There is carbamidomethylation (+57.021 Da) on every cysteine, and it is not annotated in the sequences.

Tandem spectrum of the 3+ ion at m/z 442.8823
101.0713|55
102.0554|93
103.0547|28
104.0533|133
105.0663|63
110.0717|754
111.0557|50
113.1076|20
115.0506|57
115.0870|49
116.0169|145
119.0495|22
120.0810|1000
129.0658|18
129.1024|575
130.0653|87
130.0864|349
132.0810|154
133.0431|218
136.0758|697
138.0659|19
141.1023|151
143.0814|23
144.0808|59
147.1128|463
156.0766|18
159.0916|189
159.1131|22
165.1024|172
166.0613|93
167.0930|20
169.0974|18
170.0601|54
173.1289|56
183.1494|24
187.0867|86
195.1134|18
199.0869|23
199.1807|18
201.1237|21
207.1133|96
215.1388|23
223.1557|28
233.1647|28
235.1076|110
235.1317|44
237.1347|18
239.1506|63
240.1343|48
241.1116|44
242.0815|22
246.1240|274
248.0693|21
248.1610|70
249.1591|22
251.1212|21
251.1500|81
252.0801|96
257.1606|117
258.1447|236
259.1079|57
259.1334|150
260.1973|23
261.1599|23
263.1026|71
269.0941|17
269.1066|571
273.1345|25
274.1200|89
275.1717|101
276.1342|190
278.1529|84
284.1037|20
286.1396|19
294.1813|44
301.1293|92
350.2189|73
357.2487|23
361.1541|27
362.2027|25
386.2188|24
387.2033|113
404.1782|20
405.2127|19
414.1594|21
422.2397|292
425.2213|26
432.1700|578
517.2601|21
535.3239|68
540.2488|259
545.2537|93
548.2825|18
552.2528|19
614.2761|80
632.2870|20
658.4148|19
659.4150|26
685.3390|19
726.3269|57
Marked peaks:
147.1128,y1
275.1717,y2
422.2397,y3
535.3239,y4
269.1066,b2
432.1700,b3
545.2537,b4
632.2870,b5
129.1024,y1-H2O
130.0864,y1-NH3
257.1606,y2-H2O
258.1447,y2-NH3
405.2127,y3-NH3
414.1594,b3-H2O
614.2761,b5-H2O
241.1116,a2
404.1782,a3
517.2601,a4
173.1289,IS-CO internal
201.1237,IS internal
233.1647,IF-CO internal
248.0693,SC internal
261.1599,IF internal
273.1345,HY-CO internal
274.1200,CI internal
276.1342,FQ internal
301.1293,HY internal
361.1541,ISC internal
101.0713,immonium Q
104.0533,immonium M
110.0717,immonium H
120.0810,immonium F
133.0431,immonium C(cam)
136.0758,immonium Y
Leading candidate: MHYISCIFQK [99%]
Modifications: only the fixed ones; Theoretical neutral mass: 1325.6260 Da; Precursor error: -0.7 ppm; Explained intensity: 64%; Backbone bonds with an ion: 8 of 9; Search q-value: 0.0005; Protein's organism: Mus musculus; Neutral mass: 1325.625 Da

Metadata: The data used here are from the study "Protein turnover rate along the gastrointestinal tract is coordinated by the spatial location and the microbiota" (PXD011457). The sample derives from Mus musculus. Sample conditions: fraction: SAX fraction pH 3. Protease: trypsin. Fragmentation technique: HCD.